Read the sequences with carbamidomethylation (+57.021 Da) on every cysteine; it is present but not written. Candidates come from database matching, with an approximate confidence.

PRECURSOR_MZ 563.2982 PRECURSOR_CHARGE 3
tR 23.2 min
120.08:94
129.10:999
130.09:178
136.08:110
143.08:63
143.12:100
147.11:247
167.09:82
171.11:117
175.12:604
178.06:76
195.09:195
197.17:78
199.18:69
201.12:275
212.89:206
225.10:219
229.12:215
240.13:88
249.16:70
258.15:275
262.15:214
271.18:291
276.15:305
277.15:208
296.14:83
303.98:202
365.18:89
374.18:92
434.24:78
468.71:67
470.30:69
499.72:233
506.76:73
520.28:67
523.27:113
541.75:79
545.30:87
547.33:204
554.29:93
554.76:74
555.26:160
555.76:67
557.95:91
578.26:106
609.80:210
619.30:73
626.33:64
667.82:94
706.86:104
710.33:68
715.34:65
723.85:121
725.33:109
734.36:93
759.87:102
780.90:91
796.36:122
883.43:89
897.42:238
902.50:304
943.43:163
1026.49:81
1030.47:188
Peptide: KLLDGPSTEKDLDEK, probability 90%
Theoretical neutral mass: 1686.8676 Da
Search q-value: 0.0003
Precursor neutral mass: 1686.873 Da
Annotation:
120.08:94 (n/a)
129.10:999 (y1-H2O)
130.09:178 (y1-NH3)
136.08:110 (n/a)
143.08:63 (n/a)
143.12:100 (n/a)
147.11:247 (y1)
167.09:82 (n/a)
171.11:117 (n/a)
175.12:604 (n/a)
178.06:76 (n/a)
195.09:195 (n/a)
197.17:78 (n/a)
199.18:69 (n/a)
201.12:275 (n/a)
212.89:206 (n/a)
225.10:219 (n/a)
229.12:215 (n/a)
240.13:88 (n/a)
249.16:70 (n/a)
258.15:275 (y2-H2O)
262.15:214 (n/a)
271.18:291 (n/a)
276.15:305 (y2)
277.15:208 (n/a)
296.14:83 (n/a)
303.98:202 (n/a)
365.18:89 (n/a)
374.18:92 (n/a)
434.24:78 (n/a)
468.71:67 (n/a)
470.30:69 (b4)
499.72:233 (n/a)
506.76:73 (n/a)
520.28:67 (n/a)
523.27:113 (n/a)
541.75:79 (n/a)
545.30:87 (n/a)
547.33:204 (n/a)
554.29:93 (n/a)
554.76:74 (n/a)
555.26:160 (n/a)
555.76:67 (n/a)
557.95:91 (n/a)
578.26:106 (n/a)
609.80:210 (y11(2+))
619.30:73 (n/a)
626.33:64 (n/a)
667.82:94 (n/a)
706.86:104 (b13(2+))
710.33:68 (n/a)
715.34:65 (y13-NH3(2+))
723.85:121 (y13(2+))
725.33:109 (n/a)
734.36:93 (n/a)
759.87:102 (n/a)
780.90:91 (n/a)
796.36:122 (n/a)
883.43:89 (n/a)
897.42:238 (n/a)
902.50:304 (n/a)
943.43:163 (n/a)
1026.49:81 (n/a)
1030.47:188 (n/a)

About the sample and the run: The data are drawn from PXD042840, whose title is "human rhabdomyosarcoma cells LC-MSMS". The sample derives from Homo sapiens. Recorded for this sample: strain: RD cell line; EV-A71 strain H; material: cells; medium: DMEM with 2% FBS; treatment: EV-A71 infection + vehicle (PBS); dose: MOI 0.01; time: 24 h. For digestion, trypsin was used. The fragmentation method was HCD, and the measurements were made on Q Exactive HF.